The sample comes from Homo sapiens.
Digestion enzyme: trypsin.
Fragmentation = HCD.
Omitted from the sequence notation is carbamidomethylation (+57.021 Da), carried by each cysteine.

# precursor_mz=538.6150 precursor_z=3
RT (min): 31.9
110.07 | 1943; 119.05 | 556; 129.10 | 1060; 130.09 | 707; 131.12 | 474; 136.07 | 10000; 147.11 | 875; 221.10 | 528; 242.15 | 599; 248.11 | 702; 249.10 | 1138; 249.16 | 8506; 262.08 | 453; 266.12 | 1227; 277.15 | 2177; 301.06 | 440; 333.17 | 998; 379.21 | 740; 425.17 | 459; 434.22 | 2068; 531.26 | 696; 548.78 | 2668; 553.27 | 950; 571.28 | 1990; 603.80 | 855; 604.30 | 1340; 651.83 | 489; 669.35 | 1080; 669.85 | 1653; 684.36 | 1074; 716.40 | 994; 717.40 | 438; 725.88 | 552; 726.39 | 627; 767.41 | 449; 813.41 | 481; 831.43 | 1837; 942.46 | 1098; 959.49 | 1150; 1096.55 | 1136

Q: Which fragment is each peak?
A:
  147.11 y1
  333.17 y3
  434.22 y4
  571.28 y5
  684.36 y6
  831.43 y7
  959.49 y8
  1096.55 y9
  548.78 y9++
  669.35 y11++
  725.88 y12++
  277.15 b2
  669.85 b11++
  129.10 y1-H2O
  130.09 y1-NH3
  553.27 y5-H2O
  813.41 y7-H2O
  942.46 y8-NH3
  603.80 y10-H2O++
  604.30 y10-NH3++
  249.16 a2
  242.15 int(LQ)
  266.12 int(QH)
  379.21 int(LQH)
  425.17 int(HTGE)
  110.07 imm(H)
  136.07 imm(Y)
  726.39 y12++ M+1

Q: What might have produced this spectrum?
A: {"YLLQHQFIHTGEK": "very high"}

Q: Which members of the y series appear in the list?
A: y1, y3, y4, y5, y6, y7, y8, y9, y11 and y12.

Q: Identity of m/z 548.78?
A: m/z 548.78 is assigned as y9++, that is, the last 9 residues (HQFIHTGEK), charge 2+.

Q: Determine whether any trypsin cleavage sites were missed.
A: Zero.